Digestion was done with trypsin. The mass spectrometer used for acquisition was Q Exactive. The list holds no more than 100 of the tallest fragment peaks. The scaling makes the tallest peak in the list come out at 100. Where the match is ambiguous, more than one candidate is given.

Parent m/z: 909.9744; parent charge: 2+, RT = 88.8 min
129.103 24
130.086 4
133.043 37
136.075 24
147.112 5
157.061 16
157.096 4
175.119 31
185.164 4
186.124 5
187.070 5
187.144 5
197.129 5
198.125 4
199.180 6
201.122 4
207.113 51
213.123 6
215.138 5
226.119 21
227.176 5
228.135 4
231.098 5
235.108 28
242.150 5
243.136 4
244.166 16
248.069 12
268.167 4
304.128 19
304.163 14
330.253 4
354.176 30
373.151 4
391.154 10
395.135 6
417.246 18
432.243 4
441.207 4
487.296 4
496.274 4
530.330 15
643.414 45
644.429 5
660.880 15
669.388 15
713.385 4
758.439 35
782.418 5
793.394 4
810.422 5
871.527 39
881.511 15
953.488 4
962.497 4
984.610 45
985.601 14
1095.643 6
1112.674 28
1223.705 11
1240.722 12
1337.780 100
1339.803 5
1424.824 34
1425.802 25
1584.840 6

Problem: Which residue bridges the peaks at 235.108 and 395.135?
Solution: Here the gap is 160.027, a match for cysteine (C) with carbamidomethylation with its residue mass of 160.031.

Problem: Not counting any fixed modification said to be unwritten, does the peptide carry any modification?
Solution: Yes: carbamidomethylation on C3.

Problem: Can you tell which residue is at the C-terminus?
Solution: Arginine [R].

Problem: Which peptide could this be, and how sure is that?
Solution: SFC[Carbamidomethyl]SPQQLLDLLIER, 0.99

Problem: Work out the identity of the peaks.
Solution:
m/z 133.043: imm(C(cam))
m/z 175.119: y1
m/z 198.125: int(PQ-28)
m/z 199.180: int(LL-28)
m/z 207.113: a2
m/z 215.138: int(IE-28)
m/z 226.119: int(PQ)
m/z 227.176: int(LL)
m/z 235.108: b2
m/z 242.150: int(QL)
m/z 243.136: int(IE)
m/z 248.069: int(C[Carbamidomethyl]S)
m/z 304.163: y2
m/z 354.176: int(PQQ)
m/z 395.135: b3
m/z 417.246: y3
m/z 441.207: int(SPQQ)
m/z 530.330: y4
m/z 643.414: y5
m/z 660.880: y11-17^2
m/z 669.388: y11^2
m/z 758.439: y6
m/z 871.527: y7
m/z 984.610: y8
m/z 1095.643: y9-17
m/z 1112.674: y9
m/z 1223.705: y10-17
m/z 1240.722: y10
m/z 1337.780: y11
m/z 1424.824: y12
m/z 1584.840: y13

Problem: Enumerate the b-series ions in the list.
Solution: b2 and b3.

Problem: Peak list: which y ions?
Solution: y1, y2, y3, y4, y5, y6, y7, y8, y9, y10, y11, y12 and y13.

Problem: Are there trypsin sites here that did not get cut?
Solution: Count: 0.